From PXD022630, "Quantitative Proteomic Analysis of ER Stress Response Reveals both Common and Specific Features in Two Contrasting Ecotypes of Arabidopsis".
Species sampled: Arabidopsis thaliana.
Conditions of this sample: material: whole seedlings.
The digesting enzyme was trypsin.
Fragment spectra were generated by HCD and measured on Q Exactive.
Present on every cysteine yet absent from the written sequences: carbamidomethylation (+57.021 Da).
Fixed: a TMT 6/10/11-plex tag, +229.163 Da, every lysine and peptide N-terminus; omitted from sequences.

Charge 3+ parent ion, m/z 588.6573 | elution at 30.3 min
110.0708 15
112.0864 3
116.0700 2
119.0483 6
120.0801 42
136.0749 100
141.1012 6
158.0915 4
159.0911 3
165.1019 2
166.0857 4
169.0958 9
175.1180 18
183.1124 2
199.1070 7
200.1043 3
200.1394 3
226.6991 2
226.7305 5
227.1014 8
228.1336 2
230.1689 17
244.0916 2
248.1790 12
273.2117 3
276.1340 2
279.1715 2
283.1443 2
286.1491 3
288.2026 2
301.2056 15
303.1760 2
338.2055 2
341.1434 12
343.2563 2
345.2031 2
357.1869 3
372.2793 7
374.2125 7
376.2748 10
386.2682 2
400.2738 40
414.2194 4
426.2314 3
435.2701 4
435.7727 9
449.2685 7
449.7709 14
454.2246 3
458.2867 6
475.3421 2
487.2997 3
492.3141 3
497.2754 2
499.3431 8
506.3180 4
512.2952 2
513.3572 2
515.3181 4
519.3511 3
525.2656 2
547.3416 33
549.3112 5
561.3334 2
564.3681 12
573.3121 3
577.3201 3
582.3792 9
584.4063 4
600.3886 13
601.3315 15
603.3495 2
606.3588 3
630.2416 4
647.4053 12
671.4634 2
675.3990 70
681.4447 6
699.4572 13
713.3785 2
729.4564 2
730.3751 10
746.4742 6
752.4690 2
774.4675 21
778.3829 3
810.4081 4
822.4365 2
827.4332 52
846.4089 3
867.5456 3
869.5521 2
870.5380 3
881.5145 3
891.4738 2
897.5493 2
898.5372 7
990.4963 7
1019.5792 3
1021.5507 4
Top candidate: AVFQVYPENIAQR
Reliability: almost certain, 99%
PTMs: only the fixed ones; Elemental formula: C78[13C]4H127N20[15N]O22; Monoisotopic mass: 1762.9569 Da; Precursor error: -3.9 ppm; Cleavages seen: 11 of 12; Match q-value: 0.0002; Measured neutral mass: 1762.950 Da
Marked peaks: [(112.0864, "imm. R-NH3"), (120.0801, "imm. F"), (136.0749, "imm. Y"), (158.0915, "y1-NH3"), (175.1180, "y1"), (199.1070, "int PE-CO"), (200.1043, "int AQ"), (200.1394, "int QV-CO"), (227.1014, "int PE"), (228.1336, "int QV"), (230.1689, "cleaved tag"), (244.0916, "int EN"), (273.2117, "a1"), (276.1340, "int FQ"), (286.1491, "y2-NH3"), (301.2056, "b1"), (303.1760, "y2"), (341.1434, "int PEN"), (357.1869, "y3-NH3"), (372.2793, "a2"), (374.2125, "y3"), (400.2738, "b2"), (414.2194, "y7++"), (454.2246, "int PENI"), (487.2997, "y4"), (519.3511, "a3"), (525.2656, "int PENIA"), (547.3416, "b3"), (647.4053, "a4"), (675.3990, "b4"), (730.3751, "y6"), (746.4742, "a5"), (774.4675, "b5"), (810.4081, "y7-NH3"), (827.4332, "y7"), (990.4963, "y8")]